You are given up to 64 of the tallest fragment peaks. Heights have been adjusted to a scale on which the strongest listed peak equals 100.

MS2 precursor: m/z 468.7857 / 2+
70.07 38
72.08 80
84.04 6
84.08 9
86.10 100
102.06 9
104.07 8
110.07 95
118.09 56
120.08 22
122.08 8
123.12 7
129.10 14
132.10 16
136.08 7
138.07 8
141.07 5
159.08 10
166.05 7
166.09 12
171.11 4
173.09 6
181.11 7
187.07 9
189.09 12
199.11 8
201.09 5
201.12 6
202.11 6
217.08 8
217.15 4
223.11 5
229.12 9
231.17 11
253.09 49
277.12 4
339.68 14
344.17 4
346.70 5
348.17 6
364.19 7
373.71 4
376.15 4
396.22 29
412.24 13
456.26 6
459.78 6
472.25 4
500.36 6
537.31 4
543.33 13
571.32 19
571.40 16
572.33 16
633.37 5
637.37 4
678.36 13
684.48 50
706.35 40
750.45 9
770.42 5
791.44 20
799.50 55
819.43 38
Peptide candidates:
1. HDLAVRLL [very high, 99%]
Mods: none
Elemental formula: C42H73N13O11
Calculated mass: 935.5553 Da
Bond coverage: 6 of 7
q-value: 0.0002
Source protein: ER degradation-enhancing alpha-mannosidase-like protein 1 (EDEM1, Q92611)
Taxon: Homo sapiens
Precursor neutral mass: 935.557 Da
Residues the ladder does not order: V5-R6
Fragment ions:
* 132.10 = y1
* 500.36 = y4
* 571.40 = y5
* 684.48 = y6
* 799.50 = y7
* 253.09 = b2
* 346.70 = b6++
* 348.17 = b3-H2O
* 459.78 = precursor-H2O++
* 171.11 = int. AV
* 201.12 = int. DL-CO
* 229.12 = int. DL
* 72.08 = immonium V
* 86.10 = immonium L/I
* 110.07 = immonium H

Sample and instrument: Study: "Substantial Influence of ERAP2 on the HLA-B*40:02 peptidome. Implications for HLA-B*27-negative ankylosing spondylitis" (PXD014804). Sample from Homo sapiens. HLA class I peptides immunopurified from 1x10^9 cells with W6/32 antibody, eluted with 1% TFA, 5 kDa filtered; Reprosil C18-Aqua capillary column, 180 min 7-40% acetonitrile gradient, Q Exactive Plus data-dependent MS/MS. Experimental condition: strain: HMy2.C1R transfected with HLA-B*40:02; material: B lymphoblastoid cells; extract: HLA class I-bound peptides (W6/32 immunoaffinity, acid elution). Peptides analyzed as is, no protease digest. Fragmentation type: HCD.